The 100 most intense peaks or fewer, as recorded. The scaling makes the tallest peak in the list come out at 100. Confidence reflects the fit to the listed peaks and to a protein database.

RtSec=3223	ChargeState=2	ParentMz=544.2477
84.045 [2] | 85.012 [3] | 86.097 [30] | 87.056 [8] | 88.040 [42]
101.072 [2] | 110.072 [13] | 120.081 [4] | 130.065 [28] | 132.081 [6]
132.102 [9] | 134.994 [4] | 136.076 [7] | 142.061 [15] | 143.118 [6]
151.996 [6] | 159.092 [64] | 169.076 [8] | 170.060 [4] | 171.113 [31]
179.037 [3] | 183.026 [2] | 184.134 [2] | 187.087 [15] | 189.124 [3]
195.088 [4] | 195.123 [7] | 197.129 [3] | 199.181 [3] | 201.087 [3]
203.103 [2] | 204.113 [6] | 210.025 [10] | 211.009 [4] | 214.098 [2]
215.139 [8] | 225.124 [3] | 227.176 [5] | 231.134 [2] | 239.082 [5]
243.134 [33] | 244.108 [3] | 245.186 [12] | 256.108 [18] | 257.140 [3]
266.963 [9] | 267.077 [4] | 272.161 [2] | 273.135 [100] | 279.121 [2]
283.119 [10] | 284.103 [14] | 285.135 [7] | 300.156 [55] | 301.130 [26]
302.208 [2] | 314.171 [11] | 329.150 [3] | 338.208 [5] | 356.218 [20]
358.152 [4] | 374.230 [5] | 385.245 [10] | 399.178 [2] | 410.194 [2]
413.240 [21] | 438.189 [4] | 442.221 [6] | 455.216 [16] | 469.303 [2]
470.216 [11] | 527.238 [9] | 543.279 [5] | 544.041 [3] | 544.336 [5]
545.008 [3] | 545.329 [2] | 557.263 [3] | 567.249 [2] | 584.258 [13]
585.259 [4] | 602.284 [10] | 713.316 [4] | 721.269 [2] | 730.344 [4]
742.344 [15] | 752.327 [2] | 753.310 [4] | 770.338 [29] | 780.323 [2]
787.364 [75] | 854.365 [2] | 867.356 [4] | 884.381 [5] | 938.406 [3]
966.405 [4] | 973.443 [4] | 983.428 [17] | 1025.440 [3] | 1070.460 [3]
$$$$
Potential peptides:
1. NWGQFHGGW-[Amidated] - 0.99
Elemental formula: C52H62N16O11; Monoisotopic mass: 1086.4784 Da; Bond coverage: 7 of 8; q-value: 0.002
Interpreted peaks:
84.05  imm Q-NH3
87.06  a1+
101.07  imm Q
110.07  imm H
120.08  imm F
159.09  imm W
204.11  y1+
273.14  a2+
283.12  b2-H2O+
284.10  b2-NH3+
301.13  b2+
358.15  b3+
399.18  FHGG internal
455.22  y4+
470.22  GQFH internal
602.28  y5+
713.32  y6-NH3+
730.34  y6+
742.34  a6+
752.33  b6-H2O+
753.31  b6-NH3+
770.34  b6+
787.36  y7+
867.36  b8-NH3+
884.38  b8+
973.44  y8+

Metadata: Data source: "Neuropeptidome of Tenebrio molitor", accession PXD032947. Source organism: Tenebrio molitor. CNS tissue extracts, partly reduced, carbamidomethylated and digested with Lys-C and trypsin; desalted on SDB-RPS StageTips; nanoLC on in-house 50 cm C18 column (formic acid/acetonitrile gradient) coupled to Q Exactive Plus. Enzyme field: none; sample not digested.